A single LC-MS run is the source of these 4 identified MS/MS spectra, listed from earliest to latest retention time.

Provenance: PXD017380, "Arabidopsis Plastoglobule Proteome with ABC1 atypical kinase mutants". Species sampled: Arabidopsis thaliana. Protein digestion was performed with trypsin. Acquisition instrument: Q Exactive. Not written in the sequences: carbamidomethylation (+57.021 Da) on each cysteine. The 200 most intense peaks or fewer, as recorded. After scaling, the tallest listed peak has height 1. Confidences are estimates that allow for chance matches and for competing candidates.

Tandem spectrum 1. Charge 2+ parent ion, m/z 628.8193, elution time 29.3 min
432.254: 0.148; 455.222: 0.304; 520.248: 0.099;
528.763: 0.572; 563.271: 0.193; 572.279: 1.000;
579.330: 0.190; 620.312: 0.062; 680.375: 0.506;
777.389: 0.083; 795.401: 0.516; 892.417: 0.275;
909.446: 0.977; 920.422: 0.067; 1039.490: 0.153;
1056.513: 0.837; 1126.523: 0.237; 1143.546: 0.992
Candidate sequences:
1. ISFNDTFKER | firm, 99%
Order not shown by the fragments: K8-R10
Peaks accounted for: 572.279 [y9++] | 1143.546 [y9] | 909.446 [y7] | 1056.513 [y8] | 528.763 [y8++] | 795.401 [y6] | 680.375 [y5] | 455.222 [y7++] | 892.417 [y7-NH3] | 1126.523 [y9-NH3] | 563.271 [y9-H2O++] | 579.330 [y4] | 1039.490 [y8-NH3] | 432.254 [y3] | 520.248 [y8-NH3++] | 777.389 [y6-H2O] | 620.312 [p-NH3++]

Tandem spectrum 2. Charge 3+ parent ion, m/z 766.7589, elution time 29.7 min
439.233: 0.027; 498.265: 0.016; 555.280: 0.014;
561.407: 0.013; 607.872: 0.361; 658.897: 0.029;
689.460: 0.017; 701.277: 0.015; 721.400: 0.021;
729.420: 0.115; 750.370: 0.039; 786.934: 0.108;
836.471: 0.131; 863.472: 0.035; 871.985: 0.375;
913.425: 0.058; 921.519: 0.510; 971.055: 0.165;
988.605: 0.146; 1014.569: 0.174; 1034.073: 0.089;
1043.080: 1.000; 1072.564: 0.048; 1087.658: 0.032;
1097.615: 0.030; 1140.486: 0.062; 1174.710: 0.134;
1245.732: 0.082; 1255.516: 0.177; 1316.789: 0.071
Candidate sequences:
1. NVGSVVAVDQDPKTRYPVVVR | good, 90%
Order not shown by the fragments: N1-V2, Q10-D11, P12-R21
Peaks accounted for: 1043.080 [y19++] | 921.519 [y16++] | 871.985 [y15++] | 607.872 [y10++] | 1014.569 [y18++] | 971.055 [y17++] | 836.471 [y14++] | 729.420 [y12++] | 786.934 [y13++] | 1034.073 [y19-H2O++] | 863.472 [y15-NH3++] | 439.233 [b5-H2O]

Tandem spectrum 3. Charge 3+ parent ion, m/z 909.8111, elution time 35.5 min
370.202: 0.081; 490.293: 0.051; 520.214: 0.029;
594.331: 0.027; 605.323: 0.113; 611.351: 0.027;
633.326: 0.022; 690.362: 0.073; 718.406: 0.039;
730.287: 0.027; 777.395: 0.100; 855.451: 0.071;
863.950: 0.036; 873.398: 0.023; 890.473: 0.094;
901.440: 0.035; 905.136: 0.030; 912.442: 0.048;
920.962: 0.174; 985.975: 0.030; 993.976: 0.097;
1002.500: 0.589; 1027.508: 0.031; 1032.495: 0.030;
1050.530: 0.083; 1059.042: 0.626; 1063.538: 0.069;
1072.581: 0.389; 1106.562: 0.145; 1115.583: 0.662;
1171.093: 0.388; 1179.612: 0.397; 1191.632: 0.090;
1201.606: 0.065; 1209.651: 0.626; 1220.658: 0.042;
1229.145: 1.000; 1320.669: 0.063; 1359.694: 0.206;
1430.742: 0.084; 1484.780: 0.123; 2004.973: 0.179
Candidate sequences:
1. NGVVQLIYNNQFQPEKHIDETLK | firm, 99%
Order not shown by the fragments: N1-V3, Q5-L6, F12-Q13, P14-K16, E20-K23
Peaks accounted for: 1229.145 [y20++] | 1115.583 [b10] | 1059.042 [y17++] | 1209.651 [y10] | 1002.500 [y16++] | 1179.612 [y19++] | 1171.093 [y19-NH3++] | 920.962 [y15++] | 1106.562 [y18-H2O++] | 1484.780 [y12] | 605.323 [y5] | 993.976 [y16-NH3++] | 1191.632 [y10-H2O] | 1050.530 [y17-NH3++] | 370.202 [b4] | 855.451 [y7] | 1320.669 [y11-NH3] | 490.293 [y4] | 912.442 [y15-NH3++] | 718.406 [y6] | 863.950 [y14++] | 520.214 [YNNQ internal] | 611.351 [b6] | 594.331 [b6-NH3]

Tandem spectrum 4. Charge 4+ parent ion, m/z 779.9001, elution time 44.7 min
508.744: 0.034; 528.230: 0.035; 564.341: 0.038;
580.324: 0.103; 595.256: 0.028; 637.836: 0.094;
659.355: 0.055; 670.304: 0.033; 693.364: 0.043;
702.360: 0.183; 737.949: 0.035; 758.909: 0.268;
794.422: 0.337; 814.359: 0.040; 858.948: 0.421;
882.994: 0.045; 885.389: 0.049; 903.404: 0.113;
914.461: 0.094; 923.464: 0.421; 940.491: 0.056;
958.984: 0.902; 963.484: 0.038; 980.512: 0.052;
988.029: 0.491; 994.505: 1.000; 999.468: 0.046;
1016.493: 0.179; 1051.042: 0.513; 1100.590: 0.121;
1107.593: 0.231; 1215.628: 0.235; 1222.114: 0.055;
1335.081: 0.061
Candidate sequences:
1. ATDTGEIGSALLAAEEAIEDVEETERLKR | good, 90%
Order not shown by the fragments: A1-A10, V21-R29
Peaks accounted for: 994.505 [y17++] | 958.984 [y16++] | 1051.042 [y18++] | 858.948 [y14++] | 923.464 [y15++] | 794.422 [y13++] | 758.909 [y12++] | 1107.593 [y19++] | 702.360 [y11++] | 1016.493 [b11] | 903.404 [b10] | 580.324 [y9++] | 914.461 [y15-H2O++] | 637.836 [y10++] | 885.389 [b10-H2O] | 693.364 [y11-H2O++] | 814.359 [b9-H2O] | 670.304 [b7-H2O]